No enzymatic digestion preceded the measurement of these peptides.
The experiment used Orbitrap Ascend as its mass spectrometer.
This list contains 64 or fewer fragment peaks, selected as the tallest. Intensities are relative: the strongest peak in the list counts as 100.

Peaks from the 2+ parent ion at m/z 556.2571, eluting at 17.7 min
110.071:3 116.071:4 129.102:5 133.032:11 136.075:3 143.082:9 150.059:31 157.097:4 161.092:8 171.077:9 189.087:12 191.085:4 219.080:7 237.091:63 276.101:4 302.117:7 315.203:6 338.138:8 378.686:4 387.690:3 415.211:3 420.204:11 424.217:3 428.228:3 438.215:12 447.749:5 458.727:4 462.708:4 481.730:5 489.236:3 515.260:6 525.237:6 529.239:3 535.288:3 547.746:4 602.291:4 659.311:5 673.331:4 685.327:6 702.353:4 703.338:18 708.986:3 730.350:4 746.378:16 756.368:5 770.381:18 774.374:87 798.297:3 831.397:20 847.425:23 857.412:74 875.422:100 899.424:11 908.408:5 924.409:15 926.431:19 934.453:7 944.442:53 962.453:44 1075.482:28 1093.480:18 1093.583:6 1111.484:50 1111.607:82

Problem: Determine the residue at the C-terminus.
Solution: Methionine (M)

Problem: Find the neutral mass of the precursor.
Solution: The value is 1110.500 Da, the product of (m/z − 1.00728) and 2.

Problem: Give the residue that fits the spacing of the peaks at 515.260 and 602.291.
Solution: Gap: 87.031 | Match: serine (S) | Residue mass: 87.032

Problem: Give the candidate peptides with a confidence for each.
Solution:
1. SPSRSSTATSM	secure

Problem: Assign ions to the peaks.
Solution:
y1: 150.059
y2: 237.091
y3: 338.138
b4: 428.228
b5: 515.260
b6: 602.291
b7: 703.338
b8: 774.374
b8++: 387.690
b9: 875.422
b9++: 438.215
b10: 962.453
b10++: 481.730
y2-H2O: 219.080
b7-H2O: 685.327
b8-H2O: 756.368
b8-H2O++: 378.686
b9-H2O: 857.412
b10-H2O: 944.442
a2: 157.097
a8: 746.378
a9: 847.425
precursor-NH3++: 547.746
int. ST-CO: 161.092
int. ST-H2O: 171.077
int. ST: 189.087